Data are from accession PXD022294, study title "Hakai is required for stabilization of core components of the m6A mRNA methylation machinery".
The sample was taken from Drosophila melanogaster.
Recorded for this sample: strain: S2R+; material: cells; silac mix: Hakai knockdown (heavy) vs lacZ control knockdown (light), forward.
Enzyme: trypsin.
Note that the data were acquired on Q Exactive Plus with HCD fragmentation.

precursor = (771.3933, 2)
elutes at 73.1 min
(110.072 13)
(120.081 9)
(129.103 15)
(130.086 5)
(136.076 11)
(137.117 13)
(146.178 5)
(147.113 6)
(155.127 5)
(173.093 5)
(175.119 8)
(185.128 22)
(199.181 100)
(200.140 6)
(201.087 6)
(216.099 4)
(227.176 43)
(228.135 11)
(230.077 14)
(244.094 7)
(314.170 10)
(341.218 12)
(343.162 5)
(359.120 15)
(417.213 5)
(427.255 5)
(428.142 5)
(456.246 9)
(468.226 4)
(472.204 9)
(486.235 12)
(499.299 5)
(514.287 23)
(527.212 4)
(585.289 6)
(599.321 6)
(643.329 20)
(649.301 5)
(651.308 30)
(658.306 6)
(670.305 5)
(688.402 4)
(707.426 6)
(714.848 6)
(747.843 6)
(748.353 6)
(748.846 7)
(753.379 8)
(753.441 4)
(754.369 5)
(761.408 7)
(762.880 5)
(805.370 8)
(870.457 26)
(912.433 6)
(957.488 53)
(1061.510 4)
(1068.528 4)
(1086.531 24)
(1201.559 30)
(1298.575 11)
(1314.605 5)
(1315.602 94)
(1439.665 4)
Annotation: y1 (185.13), y2 (314.17), y3 (427.26), y4 (514.29), y5 (643.33), y7 (870.46), y8 (957.49), y9 (1086.53), y10 (1201.56), y11 (1315.60), y11++ (658.31), y12++ (714.85), b2 (227.18), b3 (341.22), b4 (456.25), b5 (585.29), y9-H2O (1068.53), y11-NH3 (1298.58), y11-H2O++ (649.30), b7-H2O (753.38), b7-NH3 (754.37), a2 (199.18), p-NH3++ (762.88), int. IN-CO (200.14), int. IN (228.14), int. ND (230.08), int. IND (343.16), int. NDE (359.12), int. INDE (472.20)
Call: IINDESVQESLER[+10.0083] (99%)
Modifications: a heavy SILAC label on R13
Chemical formula: C57[13C]6H106N14[15N]4O26
Monoisotopic mass: 1540.7608 Da
Matched intensity: 70%
Cleavages seen: 11 of 12
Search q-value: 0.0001
Source protein: Glutamate dehydrogenase, mitochondrial (Gdh, P54385)
Taxon: Drosophila melanogaster
Order not shown by the fragments: V7-Q8